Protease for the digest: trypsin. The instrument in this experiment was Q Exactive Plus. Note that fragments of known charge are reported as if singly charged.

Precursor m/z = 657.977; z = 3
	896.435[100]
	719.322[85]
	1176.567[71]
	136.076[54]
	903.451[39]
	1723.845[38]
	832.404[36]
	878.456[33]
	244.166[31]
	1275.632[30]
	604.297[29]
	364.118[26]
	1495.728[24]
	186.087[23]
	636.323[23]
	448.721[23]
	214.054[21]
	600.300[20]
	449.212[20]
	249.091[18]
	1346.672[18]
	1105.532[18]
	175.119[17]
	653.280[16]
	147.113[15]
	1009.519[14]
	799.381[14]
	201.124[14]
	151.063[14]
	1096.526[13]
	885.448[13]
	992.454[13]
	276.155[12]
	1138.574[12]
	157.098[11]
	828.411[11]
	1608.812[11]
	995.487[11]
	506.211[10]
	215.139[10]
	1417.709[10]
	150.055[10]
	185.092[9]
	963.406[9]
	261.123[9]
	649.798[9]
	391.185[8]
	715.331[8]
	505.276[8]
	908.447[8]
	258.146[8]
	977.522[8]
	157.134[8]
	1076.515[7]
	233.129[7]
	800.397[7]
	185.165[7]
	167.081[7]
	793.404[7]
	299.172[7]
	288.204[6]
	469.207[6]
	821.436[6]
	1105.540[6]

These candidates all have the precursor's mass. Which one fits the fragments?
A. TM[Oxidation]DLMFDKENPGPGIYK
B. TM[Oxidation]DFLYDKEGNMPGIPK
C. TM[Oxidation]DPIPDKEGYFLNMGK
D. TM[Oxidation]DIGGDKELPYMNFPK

Pick D, TM[Oxidation]DIGGDKELPYMNFPK.

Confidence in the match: 99%
Explained peaks:
| m/z | ion |
|---|---|
| 147.113 | y1 +K |
| 244.166 | y2 +P |
| 505.276 | y4 +NF |
| 636.323 | y5 +M |
| 799.381 | y6 +Y |
| 896.435 | y7 +P |
| 448.721 | y7^2 |
| 1009.519 | y8 +L |
| 1495.728 | y13 |
| 1608.812 | y14 +I |
| 1723.845 | y15 +D |
| 249.091 | b2 +TM[Oxidation] |
| 364.118 | b3 +D |
| 963.406 | b9 |
| 185.092 | b2-64 |
| 506.211 | int(PYMN) |
| 653.280 | int(PYMNF) |
| 136.076 | imm Y |